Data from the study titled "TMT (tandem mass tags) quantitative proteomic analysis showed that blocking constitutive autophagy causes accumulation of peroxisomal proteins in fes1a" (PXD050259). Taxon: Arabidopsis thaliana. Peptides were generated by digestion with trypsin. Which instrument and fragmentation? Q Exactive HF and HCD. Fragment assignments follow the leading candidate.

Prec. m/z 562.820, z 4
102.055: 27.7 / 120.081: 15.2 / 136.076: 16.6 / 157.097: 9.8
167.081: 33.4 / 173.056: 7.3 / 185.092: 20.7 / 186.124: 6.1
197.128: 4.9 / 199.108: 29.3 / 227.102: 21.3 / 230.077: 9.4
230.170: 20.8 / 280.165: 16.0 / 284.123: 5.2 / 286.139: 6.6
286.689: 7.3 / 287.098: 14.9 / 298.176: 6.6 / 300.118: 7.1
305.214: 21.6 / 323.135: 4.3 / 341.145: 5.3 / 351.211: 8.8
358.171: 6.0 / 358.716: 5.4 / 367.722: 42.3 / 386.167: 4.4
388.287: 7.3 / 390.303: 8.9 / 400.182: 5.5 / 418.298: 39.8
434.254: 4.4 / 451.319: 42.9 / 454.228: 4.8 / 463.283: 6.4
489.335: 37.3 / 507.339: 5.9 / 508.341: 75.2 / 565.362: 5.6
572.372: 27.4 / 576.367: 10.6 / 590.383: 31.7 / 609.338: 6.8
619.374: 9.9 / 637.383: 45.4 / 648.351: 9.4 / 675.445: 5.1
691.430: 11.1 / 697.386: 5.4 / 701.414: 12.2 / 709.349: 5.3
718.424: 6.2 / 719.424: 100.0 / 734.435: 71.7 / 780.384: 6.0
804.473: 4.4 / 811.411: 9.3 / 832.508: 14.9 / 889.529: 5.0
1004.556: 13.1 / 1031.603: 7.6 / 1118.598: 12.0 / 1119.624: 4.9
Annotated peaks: 102.055 = imm. E, 157.097 = int. PS-CO, 167.081 = int. PS-H2O, 173.056 = int. GD, 185.092 = int. PS, 197.128 = int. VP, 199.108 = int. PE-CO, 227.102 = int. PE, 230.077 = int. DN, 280.165 = int. PSL-H2O, 284.123 = int. PEG, 286.139 = int. LGD, 287.098 = int. GDN, 298.176 = int. PSL, 305.214 = cleaved tag, 358.716 = y4-H2O²⁺, 367.722 = y4²⁺, 386.167 = int. GDNV, 390.303 = a1, 400.182 = int. LGDN, 418.298 = b1, 451.319 = y1, 489.335 = b2, 508.341 = y2, 572.372 = b3-H2O, 590.383 = b3, 619.374 = y3-H2O, 637.383 = y3, 691.430 = a4, 701.414 = b4-H2O, 719.424 = b4, 734.435 = y4, 832.508 = b5, 889.529 = b6, 1004.556 = b7, 1031.603 = y7, 1118.598 = b8
Assignment: [TMTpro]-LATELGDNVPSLPEGK[TMTpro]
P(correct): 90%
Modifications: a TMTpro tag on the N-terminus and a TMTpro tag on K16 | Chemical formula: C87[13C]14H168N20[15N]4O32 | Share of listed intensity explained: 81% | Residues the ladder does not order: P10-L12